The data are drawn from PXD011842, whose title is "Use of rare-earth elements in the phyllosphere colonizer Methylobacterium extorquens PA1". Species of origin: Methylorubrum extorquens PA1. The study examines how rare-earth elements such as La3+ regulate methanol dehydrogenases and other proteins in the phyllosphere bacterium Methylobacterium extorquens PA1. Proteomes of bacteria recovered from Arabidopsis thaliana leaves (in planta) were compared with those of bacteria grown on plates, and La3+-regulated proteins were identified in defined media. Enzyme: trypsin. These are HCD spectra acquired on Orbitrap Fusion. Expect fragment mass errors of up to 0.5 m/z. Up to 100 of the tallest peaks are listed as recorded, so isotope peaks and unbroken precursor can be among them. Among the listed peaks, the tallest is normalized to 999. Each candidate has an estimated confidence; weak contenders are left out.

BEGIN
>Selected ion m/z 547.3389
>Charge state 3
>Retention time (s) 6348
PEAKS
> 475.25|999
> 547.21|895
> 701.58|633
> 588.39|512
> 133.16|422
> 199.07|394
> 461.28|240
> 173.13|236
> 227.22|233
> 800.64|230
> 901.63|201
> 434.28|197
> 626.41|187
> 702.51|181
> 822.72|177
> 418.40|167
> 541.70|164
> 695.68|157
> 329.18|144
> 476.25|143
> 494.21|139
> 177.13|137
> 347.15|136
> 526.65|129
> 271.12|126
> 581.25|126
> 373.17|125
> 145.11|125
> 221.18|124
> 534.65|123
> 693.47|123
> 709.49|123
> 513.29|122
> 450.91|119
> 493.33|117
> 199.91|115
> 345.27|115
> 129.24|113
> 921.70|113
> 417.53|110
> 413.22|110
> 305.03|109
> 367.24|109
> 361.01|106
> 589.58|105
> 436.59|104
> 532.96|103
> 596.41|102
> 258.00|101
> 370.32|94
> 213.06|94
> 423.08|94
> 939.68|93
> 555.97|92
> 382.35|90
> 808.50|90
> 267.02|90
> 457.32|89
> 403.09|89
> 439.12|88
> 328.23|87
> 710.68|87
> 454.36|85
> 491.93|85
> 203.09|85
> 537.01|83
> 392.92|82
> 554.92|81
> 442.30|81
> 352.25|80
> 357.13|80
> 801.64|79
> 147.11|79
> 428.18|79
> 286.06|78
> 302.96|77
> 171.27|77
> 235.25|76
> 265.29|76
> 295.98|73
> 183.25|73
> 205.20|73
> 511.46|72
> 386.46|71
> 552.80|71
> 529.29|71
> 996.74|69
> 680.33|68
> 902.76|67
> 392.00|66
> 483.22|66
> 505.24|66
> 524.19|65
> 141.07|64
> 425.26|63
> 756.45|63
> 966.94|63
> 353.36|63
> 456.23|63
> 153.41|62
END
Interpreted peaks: y1 +K (147.11), y3 +SL (347.15), y4 +A (418.40), y5 +G (475.25), y6 +L (588.39), y7 +L (701.58), y8 +V (800.64), y9 +T (901.63), b2 +LI (227.22), b4 +GE (413.22), b7 +AAA (626.41), b8^2+ +L (370.32), b10 +TV (939.68), y5-H2O (457.32), y10-H2O (996.74), a2 (199.07), precursor-H2O^3+ (541.70), y5 isotope (476.25), y6 isotope (589.58), y7 isotope (702.51), y8 isotope (801.64), y9 isotope (902.76)
Sequence: LIGEAAALTVLLGASLK
Conf.: secure, 99%
Mods: none
Bonds covered: 11 of 16
Observed mass: 1638.995 Da